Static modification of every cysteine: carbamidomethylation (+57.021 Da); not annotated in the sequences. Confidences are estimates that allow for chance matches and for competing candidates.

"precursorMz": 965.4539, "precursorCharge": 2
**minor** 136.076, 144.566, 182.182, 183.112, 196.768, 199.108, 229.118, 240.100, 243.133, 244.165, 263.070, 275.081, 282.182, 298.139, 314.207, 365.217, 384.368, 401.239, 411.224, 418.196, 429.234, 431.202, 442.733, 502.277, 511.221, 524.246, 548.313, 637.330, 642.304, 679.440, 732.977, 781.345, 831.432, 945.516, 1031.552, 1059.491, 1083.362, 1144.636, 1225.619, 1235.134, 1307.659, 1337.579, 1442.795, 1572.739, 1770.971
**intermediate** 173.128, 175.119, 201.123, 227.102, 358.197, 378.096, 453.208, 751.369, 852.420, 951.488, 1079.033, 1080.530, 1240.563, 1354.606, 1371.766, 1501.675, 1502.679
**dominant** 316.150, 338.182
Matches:
- SLDLFNCEVTNLADYR (confidence 99%)
Modified residues: only the fixed ones
Chemical formula: C83H128N22O29S
Theoretical neutral mass: 1928.8938 Da
Organism: Dicentrarchus labrax
Measured neutral mass: 1928.893 Da
Peak identities: y1 at 175.119, y2 at 338.182, y3 at 453.208, y4 at 524.246, y5 at 637.330, y6 at 751.369, y7 at 852.420, y8 at 951.488, y9 at 1080.530, y10 at 1240.563, y11 at 1354.606, y12 at 1501.675, b2 at 201.123, b3 at 316.150, b4 at 429.234, y11-NH3 at 1337.579, b2-H2O at 183.112, b3-H2O at 298.139, b4-H2O at 411.224, a2 at 173.128, a4 at 401.239, int. LD at 229.118, int. NC at 275.081, imm. Y at 136.076, y12 M+1 at 1502.679

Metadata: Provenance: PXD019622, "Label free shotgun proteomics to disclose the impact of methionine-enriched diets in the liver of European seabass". Taxon: Dicentrarchus labrax. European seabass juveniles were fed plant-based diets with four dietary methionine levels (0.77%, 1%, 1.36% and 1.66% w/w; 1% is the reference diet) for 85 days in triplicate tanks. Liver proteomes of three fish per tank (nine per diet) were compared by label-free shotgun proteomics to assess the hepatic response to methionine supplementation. Recorded for this sample: material: liver; time: 85 days of feeding. Digestion was done with trypsin. Instrument used: Q Exactive.